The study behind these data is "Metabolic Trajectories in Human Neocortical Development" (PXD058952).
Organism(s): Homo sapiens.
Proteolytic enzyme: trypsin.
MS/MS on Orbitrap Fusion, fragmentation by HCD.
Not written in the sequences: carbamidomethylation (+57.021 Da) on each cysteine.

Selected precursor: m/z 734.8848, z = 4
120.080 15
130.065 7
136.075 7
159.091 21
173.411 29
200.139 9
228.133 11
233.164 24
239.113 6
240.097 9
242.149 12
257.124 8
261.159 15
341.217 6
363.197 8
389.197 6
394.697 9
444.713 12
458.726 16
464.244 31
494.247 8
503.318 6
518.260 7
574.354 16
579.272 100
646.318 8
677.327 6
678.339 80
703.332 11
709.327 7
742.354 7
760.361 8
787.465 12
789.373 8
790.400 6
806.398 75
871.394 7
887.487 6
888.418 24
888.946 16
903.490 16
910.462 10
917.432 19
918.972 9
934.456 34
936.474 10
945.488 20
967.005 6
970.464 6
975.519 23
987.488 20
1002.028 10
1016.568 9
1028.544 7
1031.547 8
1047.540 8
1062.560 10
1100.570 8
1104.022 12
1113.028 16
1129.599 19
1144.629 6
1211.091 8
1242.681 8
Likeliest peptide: FLEQQNQVLQTKW[Trp->Kynurenin]ELLQQVDTSTR
How sure: fairly high, 85%
Could also be: something else [very low, 15%]
Modifications: oxidation to kynurenine on W13 | Bond coverage: 15 of 23 | Protein match: Keratin, type II cytoskeletal 1 (KRT1, P04264) | Protein positions: 200-223 | Residues the ladder does not order: F1-L2, E3-Q4, Q10-E14, S22-R24
Labelled peaks:
- y3, 363.197
- y4, 464.244
- y5, 579.272
- y6, 678.339
- y7, 806.398
- y8, 934.456
- y9, 1047.540
- y15++, 918.972
- y16++, 975.519
- b2, 261.159
- b4, 518.260
- b5, 646.318
- b6, 760.361
- b7, 888.418
- b8, 987.488
- b9, 1100.570
- b14++, 888.946
- b15++, 945.488
- b16++, 1002.028
- y7-NH3, 789.373
- y7-H2O++, 394.697
- y8-NH3, 917.432
- y8-H2O++, 458.726
- y15-NH3++, 910.462
- y16-NH3++, 967.005
- b6-H2O, 742.354
- b7-NH3, 871.394
- b8-NH3, 970.464
- b15-H2O++, 936.474
- a2, 233.164
- internal QV-CO, 200.139
- internal QV, 228.133
- internal LQ, 242.149
- internal QQ, 257.124
- internal QVL, 341.217
- immonium F, 120.080
- immonium W, 159.091